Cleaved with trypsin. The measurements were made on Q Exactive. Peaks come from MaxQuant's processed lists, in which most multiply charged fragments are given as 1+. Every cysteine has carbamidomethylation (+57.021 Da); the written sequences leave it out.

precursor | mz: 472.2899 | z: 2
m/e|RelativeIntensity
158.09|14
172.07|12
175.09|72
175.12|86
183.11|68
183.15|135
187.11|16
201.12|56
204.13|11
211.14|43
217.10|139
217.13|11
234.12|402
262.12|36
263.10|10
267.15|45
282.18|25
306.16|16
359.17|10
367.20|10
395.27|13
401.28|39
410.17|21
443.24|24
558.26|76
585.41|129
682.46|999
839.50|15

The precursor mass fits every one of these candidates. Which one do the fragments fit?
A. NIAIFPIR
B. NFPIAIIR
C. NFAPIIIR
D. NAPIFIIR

Answer: B
Matched ions (b and y): 1 for A, 6 for B, 4 for C and 2 for D.

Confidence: fairly confident
Matched peaks: 158.09: y1-NH3, 175.12: y1, 183.15: int. PI-CO, 211.14: int. PI, 234.12: a2, 262.12: b2, 282.18: int. PIA, 359.17: b3, 395.27: int. PIAI, 401.28: y3, 585.41: y5, 682.46: y6